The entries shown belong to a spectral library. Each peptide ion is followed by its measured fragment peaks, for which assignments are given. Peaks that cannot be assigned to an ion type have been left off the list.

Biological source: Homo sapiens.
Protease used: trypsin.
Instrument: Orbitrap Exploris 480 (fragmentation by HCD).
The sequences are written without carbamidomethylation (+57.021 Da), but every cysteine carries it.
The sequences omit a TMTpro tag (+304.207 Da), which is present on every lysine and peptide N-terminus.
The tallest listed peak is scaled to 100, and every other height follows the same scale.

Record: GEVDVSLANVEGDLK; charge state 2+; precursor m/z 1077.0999
[173.128, 3%] <SL-CO internal>
[187.071, 3%] <EG internal>
[201.123, 4%] <SL internal>
[229.118, 3%] <EV internal>
[302.098, 4%] <EGD internal>
[305.214, 34%] <whole tag>
[362.236, 14%] <b1>
[386.203, 3%] <SLAN internal>
[451.320, 63%] <y1>
[463.284, 11%] <a2>
[491.278, 42%] <b2>
[562.352, 12%] <a3>
[564.403, 59%] <y2>
[590.347, 21%] <b3>
[679.429, 9%] <y3>
[705.373, 100%] <b4>
[736.452, 34%] <y4>
[776.448, 8%] <a5>
[804.442, 37%] <b5>
[847.483, 6%] <y5-H2O>
[863.479, 7%] <a6>
[865.494, 20%] <y5>
[873.461, 16%] <b6-H2O>
[891.474, 44%] <b6>
[964.565, 11%] <y6>
[976.562, 7%] <a7>
[986.547, 15%] <b7-H2O>
[1004.562, 19%] <b7>
[1149.645, 12%] <y8>
[1161.643, 4%] <a9>
[1189.640, 21%] <b9>
[1262.728, 6%] <y9>
[1288.707, 10%] <b10>
[1349.763, 11%] <y10>
[1417.749, 7%] <b11>
[1448.829, 6%] <y11>
[1589.796, 8%] <b13>
[1702.880, 3%] <b14>
Chance of being right: 99%

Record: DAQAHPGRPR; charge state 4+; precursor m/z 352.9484
[110.071, 100%] <imm(H)>
[112.087, 12%] <imm(R-NH3)>
[155.082, 2%] <PG internal>
[157.108, 5%] <y1-H2O>
[158.092, 5%] <y1-NH3>
[175.119, 32%] <y1>
[181.108, 11%] <AH-CO internal>
[209.103, 17%] <AH internal>
[235.119, 3%] <HP internal>
[254.161, 2%] <y2-H2O>
[255.145, 4%] <y2-NH3>
[272.172, 22%] <y2>
[283.164, 10%] <y5-NH3++>
[291.677, 49%] <y5++>
[292.141, 5%] <HPG internal>
[305.214, 17%] <whole tag>
[311.182, 6%] <PGR internal>
[360.206, 9%] <y6++>
[395.725, 5%] <y7++>
[420.241, 52%] <b1>
[451.241, 13%] <y8-NH3++>
[459.754, 2%] <y8++>
[463.283, 5%] <a2>
[468.268, 9%] <y4-NH3>
[485.294, 3%] <y4>
[491.279, 15%] <b2>
[565.320, 24%] <y5-NH3>
[582.347, 29%] <y5>
[591.343, 2%] <a3>
[619.337, 5%] <b3>
Chance of being right: 99%